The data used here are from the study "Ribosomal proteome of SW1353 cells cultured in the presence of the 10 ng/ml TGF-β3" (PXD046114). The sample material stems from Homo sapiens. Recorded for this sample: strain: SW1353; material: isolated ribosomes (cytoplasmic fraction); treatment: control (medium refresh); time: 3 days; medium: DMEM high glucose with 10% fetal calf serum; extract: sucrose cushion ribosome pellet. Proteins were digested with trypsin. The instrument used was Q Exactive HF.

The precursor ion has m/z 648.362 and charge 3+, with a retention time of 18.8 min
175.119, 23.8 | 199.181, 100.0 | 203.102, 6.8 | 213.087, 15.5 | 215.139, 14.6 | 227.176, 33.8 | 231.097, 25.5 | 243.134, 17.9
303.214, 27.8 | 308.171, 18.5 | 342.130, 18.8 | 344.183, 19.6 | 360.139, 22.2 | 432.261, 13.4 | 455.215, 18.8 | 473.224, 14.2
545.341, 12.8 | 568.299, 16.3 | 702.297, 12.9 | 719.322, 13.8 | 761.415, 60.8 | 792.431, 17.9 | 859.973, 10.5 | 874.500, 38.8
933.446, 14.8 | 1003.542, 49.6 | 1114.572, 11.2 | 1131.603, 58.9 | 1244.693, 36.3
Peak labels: [(175.119, "y1+"), (303.214, "y2+"), (432.261, "y3+"), (545.341, "y4+"), (761.415, "y6+"), (874.500, "y7+"), (1003.542, "y8+"), (1131.603, "y9+"), (1244.693, "y10+"), (227.176, "b2+"), (1114.572, "y9-NH3+"), (568.299, "b5-H2O+"), (199.181, "a2+"), (203.102, "internal ET-CO"), (213.087, "internal ET-H2O"), (215.139, "internal LE-CO"), (231.097, "internal ET"), (243.134, "internal LE"), (342.130, "internal ETE-H2O"), (344.183, "internal LET"), (360.139, "internal ETE"), (473.224, "internal LETE")]
Top hit: LLETELLQEISEIEKR
Reliability: almost certain, 99%
Modifications: none
Chemical formula: C85H147N21O30
Calculated monoisotopic mass: 1942.0623 Da
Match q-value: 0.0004
Organism: Homo sapiens
Stretches of unproven order: E3-L6, S11-E12